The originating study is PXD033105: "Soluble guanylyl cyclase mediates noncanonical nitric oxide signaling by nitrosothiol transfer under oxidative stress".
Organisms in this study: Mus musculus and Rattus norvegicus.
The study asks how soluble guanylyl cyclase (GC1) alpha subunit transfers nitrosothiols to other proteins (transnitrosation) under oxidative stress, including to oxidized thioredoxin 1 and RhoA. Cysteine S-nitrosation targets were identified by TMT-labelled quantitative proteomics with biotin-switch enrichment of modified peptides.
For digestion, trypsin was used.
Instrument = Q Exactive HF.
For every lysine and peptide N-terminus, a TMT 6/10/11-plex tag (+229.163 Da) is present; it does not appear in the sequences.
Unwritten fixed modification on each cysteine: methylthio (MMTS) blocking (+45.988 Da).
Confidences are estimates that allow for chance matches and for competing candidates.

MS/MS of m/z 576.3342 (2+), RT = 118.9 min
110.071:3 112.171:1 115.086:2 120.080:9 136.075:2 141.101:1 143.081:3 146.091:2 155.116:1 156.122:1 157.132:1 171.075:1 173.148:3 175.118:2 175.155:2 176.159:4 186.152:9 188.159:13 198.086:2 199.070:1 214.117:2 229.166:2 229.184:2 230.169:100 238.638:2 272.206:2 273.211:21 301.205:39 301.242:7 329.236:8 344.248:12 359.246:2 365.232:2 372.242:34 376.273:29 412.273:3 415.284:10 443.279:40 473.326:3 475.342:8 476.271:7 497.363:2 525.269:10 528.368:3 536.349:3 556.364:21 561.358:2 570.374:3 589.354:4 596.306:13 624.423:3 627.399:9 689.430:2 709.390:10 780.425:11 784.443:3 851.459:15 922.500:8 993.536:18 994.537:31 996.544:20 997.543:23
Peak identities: 376.27 [y1 +K]; 525.27 [y2 +C]; 596.31 [y3 +A]; 709.39 [y4 +L]; 780.43 [y5 +A]; 851.46 [y6 +A]; 301.21 [b1 +A]; 372.24 [b2 +A]; 443.28 [b3 +A]; 556.36 [b4 +L]; 627.40 [b5 +A]; 359.25 [y1-17]; 273.21 [a1]; 344.25 [a2]; 415.28 [a3]; 528.37 [a4]; 115.09 [int. AA-28]; 143.08 [int. AA]; 230.17 [tag ion]
Peptide call: AAALACK [0.99]
PTMs: only the fixed ones
Theoretical neutral mass: 1150.6608 Da
Share of listed intensity explained: 63%
Stretches of unproven order: none